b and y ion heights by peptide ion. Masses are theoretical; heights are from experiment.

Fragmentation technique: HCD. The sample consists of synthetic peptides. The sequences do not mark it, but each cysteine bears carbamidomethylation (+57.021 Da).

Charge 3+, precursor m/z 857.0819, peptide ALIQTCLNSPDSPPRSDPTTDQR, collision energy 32
175.1190 6 y(1)
185.1284 45 b(2)
298.2125 16 b(3)
303.1775 100 y(2)
418.2045 2 y(3)
426.2711 3 b(4)
527.3188 3 b(5)
586.7864 3 y(10)++
635.3127 20 y(11)++
678.8287 85 y(12)++
717.3526 98 y(6)
736.3422 3 y(13)++
784.8686 36 y(14)++
828.3846 28 y(15)++
885.4061 41 y(16)++
941.9481 25 y(17)++
1021.9634 44 y(18)++
1072.4873 80 y(19)++
1136.5166 30 y(20)++
1193.0586 9 y(21)++
1269.6182 2 y(11)
1356.6503 7 y(12)

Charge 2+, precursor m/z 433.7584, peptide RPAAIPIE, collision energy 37
148.0604 19 y(1)
261.1445 4 y(2)
325.1983 1 b(3)
358.1973 4 y(3)
396.2354 32 b(4)
509.3195 100 b(5)
606.3722 2 b(6)
719.4563 3 b(7)

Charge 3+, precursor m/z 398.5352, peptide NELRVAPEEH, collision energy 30
156.0768 97 y(1)
244.0928 8 b(2)
256.1110 68 y(4)++
257.1426 10 b(4)++
285.1194 38 y(2)
291.6295 4 y(5)++
414.1619 18 y(3)
419.2143 15 y(7)++
455.2431 7 b(8)++
475.7563 40 y(8)++
511.2147 100 y(4)
513.2780 10 b(4)
540.2776 20 y(9)++
582.2518 7 y(5)
612.3464 6 b(5)
683.3835 4 b(6)

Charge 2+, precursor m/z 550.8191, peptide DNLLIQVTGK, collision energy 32
147.1128 3 y(1)
204.1343 9 y(2)
230.0771 100 b(2)
305.1819 26 y(3)
323.2001 1 y(6)++
343.1612 42 b(3)
404.2504 17 y(4)
456.2453 8 b(4)
532.3090 22 y(5)
569.3293 1 b(5)
645.3930 72 y(6)
758.4771 48 y(7)
871.5612 15 y(8)

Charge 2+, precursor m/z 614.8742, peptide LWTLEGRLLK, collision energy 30
147.1128 14 y(1)
260.1969 4 y(2)
300.1707 40 b(2)
373.2809 1 y(3)
401.2183 12 b(3)
414.7687 2 y(7)++
428.7374 2 b(7)++
465.2926 15 y(8)++
485.2794 2 b(8)++
558.3322 23 y(9)++
586.4035 19 y(5)
715.4461 25 y(6)
828.5302 29 y(7)
856.4676 3 b(7)
929.5778 100 y(8)
969.5516 7 b(8)
1082.6357 11 b(9)
1115.6571 5 y(9)

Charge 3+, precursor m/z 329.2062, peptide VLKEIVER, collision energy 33
175.1190 68 y(1)
202.1186 1 y(3)++
213.1598 7 b(2)
304.1616 40 y(2)
341.2547 2 b(3)
387.2294 13 y(6)++
403.2299 41 y(3)
470.2973 11 b(4)
516.3140 43 y(4)
583.3813 2 b(5)
645.3566 100 y(5)
773.4516 13 y(6)

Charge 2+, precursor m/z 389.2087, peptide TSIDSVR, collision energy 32
175.1190 20 y(1)
189.0870 21 b(2)
274.1874 4 y(2)
361.2194 61 y(3)
476.2463 100 y(4)
589.3304 74 y(5)
676.3624 43 y(6)

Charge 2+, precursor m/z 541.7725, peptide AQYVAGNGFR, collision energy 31
175.1190 4 y(1)
200.1030 71 b(2)
363.1663 23 b(3)
379.2088 2 y(3)
462.2347 2 b(4)
493.2518 3 y(4)
550.2732 28 y(5)
621.3104 72 y(6)
720.3787 50 y(7)
883.4421 100 y(8)

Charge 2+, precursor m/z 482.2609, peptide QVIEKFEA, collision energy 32
219.0975 11 y(2)
228.1343 28 b(2)
366.1660 21 y(3)
368.6974 11 y(6)++
437.7371 23 b(7)++
494.2609 100 y(4)
623.3035 95 y(5)
736.3876 69 y(6)

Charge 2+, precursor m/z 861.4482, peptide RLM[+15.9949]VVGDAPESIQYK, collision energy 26
147.1128 22 y(1)
310.1761 66 y(2)
438.2347 33 y(3)
542.7764 5 b(10)++
586.2924 18 b(11)++
615.3647 13 b(5)
638.3508 23 y(5)
642.8345 5 b(12)++
706.8638 12 b(13)++
787.4131 100 b(7)
788.3954 49 b(14)++
858.4502 67 b(8)
864.4462 29 y(7)
935.4833 87 y(8)
1084.5455 43 b(10)
1107.5317 5 y(10)
1171.5776 23 b(11)
1284.6616 44 b(12)
1412.7202 35 b(13)
1575.7836 8 b(14)

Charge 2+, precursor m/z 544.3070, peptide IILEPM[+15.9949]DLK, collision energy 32
147.1128 3 y(1)
227.1754 64 b(2)
260.1969 10 y(2)
310.1596 3 y(5)++
340.2595 6 b(3)
375.2238 6 y(3)
469.3021 2 b(4)
522.2592 3 y(4)
619.3120 100 y(5)
748.3546 20 y(6)
861.4387 90 y(7)
974.5227 11 y(8)